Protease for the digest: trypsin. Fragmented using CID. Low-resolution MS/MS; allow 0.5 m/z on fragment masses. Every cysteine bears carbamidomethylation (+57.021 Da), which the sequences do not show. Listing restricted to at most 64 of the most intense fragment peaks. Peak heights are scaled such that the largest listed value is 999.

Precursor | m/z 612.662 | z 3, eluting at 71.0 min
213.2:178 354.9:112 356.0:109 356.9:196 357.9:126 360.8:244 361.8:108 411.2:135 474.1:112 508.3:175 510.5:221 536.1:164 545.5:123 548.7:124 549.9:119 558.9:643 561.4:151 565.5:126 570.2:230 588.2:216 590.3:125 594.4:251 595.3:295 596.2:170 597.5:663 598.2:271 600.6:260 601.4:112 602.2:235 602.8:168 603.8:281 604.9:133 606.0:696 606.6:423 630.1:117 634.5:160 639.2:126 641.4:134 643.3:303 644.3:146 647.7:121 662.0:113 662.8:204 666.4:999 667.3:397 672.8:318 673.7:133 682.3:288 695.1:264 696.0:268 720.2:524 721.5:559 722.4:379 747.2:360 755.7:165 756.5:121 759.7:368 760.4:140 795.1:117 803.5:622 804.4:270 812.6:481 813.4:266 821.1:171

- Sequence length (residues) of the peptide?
  17 residues.

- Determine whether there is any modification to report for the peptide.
  Modifications to report: none.

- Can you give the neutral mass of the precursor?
  With 1.00728 as the proton mass, (m/z − 1.00728) × 3 = 1834.964 Da.

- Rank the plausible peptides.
  VILFAVPGAFTPTCSQK, confident

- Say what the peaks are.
  720.2 = y_6 | 548.7 = y_10++ | 597.5 = y_11++ | 682.3 = y_13++ | 812.6 = y_15++ | 213.2 = b_2 | 643.3 = b_6 | 508.3 = b_10++ | 558.9 = b_11++ | 606.6 = p-H2O+++ | 644.3 = b_6 13C

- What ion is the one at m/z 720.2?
  m/z 720.2 is y_6: the last 6 residues (PTCSQK), charge 1+.

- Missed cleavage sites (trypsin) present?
  Missed cleavages: none.